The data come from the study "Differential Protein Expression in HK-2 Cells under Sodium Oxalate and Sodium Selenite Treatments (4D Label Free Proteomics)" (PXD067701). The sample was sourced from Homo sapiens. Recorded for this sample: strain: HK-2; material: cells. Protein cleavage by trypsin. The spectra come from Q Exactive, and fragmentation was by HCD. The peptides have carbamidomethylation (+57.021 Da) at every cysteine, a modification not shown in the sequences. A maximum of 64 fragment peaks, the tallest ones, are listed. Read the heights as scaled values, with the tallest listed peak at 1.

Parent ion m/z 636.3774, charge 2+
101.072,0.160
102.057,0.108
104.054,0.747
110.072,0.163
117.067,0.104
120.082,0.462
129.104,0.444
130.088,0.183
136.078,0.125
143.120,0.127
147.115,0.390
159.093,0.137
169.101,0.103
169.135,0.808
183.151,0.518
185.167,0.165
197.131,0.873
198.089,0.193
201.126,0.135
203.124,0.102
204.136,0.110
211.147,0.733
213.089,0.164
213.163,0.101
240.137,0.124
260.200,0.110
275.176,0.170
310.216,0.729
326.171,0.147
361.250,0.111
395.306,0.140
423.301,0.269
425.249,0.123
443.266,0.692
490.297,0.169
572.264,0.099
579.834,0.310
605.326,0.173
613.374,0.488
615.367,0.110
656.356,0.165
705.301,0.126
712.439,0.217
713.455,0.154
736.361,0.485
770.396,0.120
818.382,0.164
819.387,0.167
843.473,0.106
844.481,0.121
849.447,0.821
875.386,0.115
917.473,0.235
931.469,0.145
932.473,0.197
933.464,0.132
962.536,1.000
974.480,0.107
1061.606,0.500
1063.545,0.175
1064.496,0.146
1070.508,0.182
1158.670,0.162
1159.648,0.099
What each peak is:
y1 +K: 147.115
y2 +L: 260.200
y3 +T: 361.250
y4 +E: 490.297
y5 +D: 605.326
y6 +M: 736.361
y7 +L: 849.447
y8 +I: 962.536
y9 +V: 1061.606
y10 +P: 1158.670
y10(2+): 579.834
b2 +LP: 211.147
b3 +V: 310.216
b4 +I: 423.301
y1-18: 129.104
y1-17: 130.088
a2: 183.151
a4: 395.306
internal PV-28: 169.135
internal VI-28: 185.167
internal PV: 197.131
internal VI: 213.163
imm. E: 102.057
imm. M: 104.054
Leading candidate: LPVILMDETLK [99%]
Modifications: none | Calculated monoisotopic mass: 1270.7207 Da | Precursor error: +15.4 ppm | Share of listed intensity explained: 59% | Taxon: Homo sapiens | Observed mass: 1270.740 Da | Termini: one end was not made by the enzyme